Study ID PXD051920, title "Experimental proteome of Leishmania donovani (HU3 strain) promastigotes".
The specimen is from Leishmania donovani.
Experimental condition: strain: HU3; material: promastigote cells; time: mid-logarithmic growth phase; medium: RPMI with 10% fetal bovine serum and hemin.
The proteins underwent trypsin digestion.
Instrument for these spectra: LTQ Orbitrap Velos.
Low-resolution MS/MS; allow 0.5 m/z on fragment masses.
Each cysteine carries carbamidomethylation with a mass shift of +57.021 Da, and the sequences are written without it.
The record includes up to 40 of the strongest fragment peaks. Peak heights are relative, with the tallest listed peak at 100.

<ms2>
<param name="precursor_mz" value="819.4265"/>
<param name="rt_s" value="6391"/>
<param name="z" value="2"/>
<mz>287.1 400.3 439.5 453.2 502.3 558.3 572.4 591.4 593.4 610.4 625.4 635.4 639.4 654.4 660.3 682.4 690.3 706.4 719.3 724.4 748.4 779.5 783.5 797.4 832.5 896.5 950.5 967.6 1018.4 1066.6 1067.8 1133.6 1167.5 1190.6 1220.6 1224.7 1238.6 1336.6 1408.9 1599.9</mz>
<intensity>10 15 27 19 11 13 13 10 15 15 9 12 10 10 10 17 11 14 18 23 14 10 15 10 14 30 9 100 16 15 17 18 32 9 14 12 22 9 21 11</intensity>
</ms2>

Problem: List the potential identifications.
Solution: TQGLATVAVDGSVYEK (confidence 99%)

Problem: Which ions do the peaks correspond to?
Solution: y5 625.4 | y6 682.4 | y7 797.4 | y8 896.5 | y9 967.6 | y10 1066.6 | y11 1167.5 | y12 1238.6 | y14 1408.9 | b3 287.1 | b4 400.3 | b6 572.4 | y9-NH3 950.5 | y12-H2O 1220.6 | b5-H2O 453.2 | b7-NH3 654.4 | b8-H2O 724.4